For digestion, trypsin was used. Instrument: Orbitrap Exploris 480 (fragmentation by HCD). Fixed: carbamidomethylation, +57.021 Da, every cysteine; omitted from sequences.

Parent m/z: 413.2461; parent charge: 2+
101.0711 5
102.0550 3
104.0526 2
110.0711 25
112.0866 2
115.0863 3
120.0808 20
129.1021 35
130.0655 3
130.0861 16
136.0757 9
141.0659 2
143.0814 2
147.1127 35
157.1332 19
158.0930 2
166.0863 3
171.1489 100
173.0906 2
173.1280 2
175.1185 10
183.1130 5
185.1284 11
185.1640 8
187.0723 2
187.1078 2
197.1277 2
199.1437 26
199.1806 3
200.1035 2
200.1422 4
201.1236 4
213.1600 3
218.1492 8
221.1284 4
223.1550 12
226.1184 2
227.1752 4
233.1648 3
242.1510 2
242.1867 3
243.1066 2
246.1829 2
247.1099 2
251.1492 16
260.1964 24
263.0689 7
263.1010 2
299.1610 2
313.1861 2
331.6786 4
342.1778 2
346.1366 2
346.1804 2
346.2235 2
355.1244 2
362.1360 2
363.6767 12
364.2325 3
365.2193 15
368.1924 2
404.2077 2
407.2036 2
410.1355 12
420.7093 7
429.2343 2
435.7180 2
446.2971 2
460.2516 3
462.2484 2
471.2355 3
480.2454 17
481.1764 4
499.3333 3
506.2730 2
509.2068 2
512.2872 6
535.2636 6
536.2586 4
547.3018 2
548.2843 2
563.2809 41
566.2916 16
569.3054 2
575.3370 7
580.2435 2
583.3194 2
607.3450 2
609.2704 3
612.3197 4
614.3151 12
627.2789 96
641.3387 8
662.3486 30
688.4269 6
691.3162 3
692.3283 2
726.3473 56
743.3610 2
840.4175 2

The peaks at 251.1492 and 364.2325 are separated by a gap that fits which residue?
The gap is 113.0833, which matches leucine or isoleucine (L/I), residue mass 113.0841.

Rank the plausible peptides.
HLLSDLK, firm

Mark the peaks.
110.0711 → immonium H
129.1021 → y_1-H2O
130.0861 → y_1-NH3
147.1127 → y_1
223.1550 → a_2
242.1867 → y_2-H2O
251.1492 → b_2
260.1964 → y_2
346.2235 → b_3-H2O
364.2325 → b_3
548.2843 → b_5-H2O
566.2916 → b_5
575.3370 → y_5
688.4269 → y_6
Another precursor seems to contribute: VVM(+15.99)DFAK/2 at m/z 413.21, with b_2 199.1437, y_2 218.1492, b_3 346.1804, y_3 365.2193, y_4 480.2454, y_5 627.2789, y_6 726.3473